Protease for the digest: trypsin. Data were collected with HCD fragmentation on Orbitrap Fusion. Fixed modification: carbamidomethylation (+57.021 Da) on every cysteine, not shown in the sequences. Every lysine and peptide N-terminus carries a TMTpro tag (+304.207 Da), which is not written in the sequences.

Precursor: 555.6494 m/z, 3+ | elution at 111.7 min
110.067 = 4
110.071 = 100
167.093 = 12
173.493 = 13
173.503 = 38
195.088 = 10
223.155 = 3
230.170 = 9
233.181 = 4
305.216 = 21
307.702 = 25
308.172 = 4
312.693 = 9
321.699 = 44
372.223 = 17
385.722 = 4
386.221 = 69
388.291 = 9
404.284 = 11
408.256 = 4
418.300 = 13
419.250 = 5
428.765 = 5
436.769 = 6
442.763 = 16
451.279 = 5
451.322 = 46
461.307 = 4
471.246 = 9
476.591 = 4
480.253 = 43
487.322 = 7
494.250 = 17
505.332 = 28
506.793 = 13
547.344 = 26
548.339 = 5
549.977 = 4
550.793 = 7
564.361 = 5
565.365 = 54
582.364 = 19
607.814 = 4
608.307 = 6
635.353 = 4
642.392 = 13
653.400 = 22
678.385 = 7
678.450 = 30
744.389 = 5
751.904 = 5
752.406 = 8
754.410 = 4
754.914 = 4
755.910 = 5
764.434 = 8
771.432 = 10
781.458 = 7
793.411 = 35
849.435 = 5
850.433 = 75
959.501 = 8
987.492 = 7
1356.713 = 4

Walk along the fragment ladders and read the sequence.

Neutral precursor mass: 1663.926 Da, from m/z 555.6494 at charge 3+.

y series, read from the C-terminus, beginning at water plus a proton (19.018):
y1 451.322: +432.304 = K(+304.21)
y2 565.365: +114.043 = N
y3 678.450: +113.085 = L/I
Whole peptide (MH+) minus the last y ion: 986.48 = an unassigned stretch

b ladder (N-terminus first), start = proton (1.007):
b1 418.300: +417.293 = L/I with the terminal +304.21
b2 547.344: +129.044 = E
b3 678.385: +131.041 = M
b4 793.411: +115.026 = D
b5 850.433: +57.022 = G
b6 987.492: +137.059 = H
Taking water and the last b ion from MH+ leaves 659.43 = an unassigned stretch

The matched sequence, LEMDGHLNK, has a theoretical mass of 1663.921 Da. The masses do not tell L from I, so that choice is not read from the ladders.

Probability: 99%
Ions assigned: y1 (451.322); y2 (565.365); y3 (678.450); y4++ (408.256); y5++ (436.769); b1 (418.300); b2 (547.344); b3 (678.385); b4 (793.411); b5 (850.433); b6 (987.492); b6++ (494.250); b7++ (550.793); b8++ (607.814); y2-NH3 (548.339); a6 (959.501); p-NH3+++ (549.977); int GH-CO (167.093); int GH (195.088); int GHL (308.172); imm H (110.071); cleaved tag (305.216)
Probable second peptide in the scan: VTHELQAMK/3 at m/z 555.66, with b2 (505.332); y2 (582.364); b3 (642.392); y3 (653.400); b4 (771.432); y4 (781.458)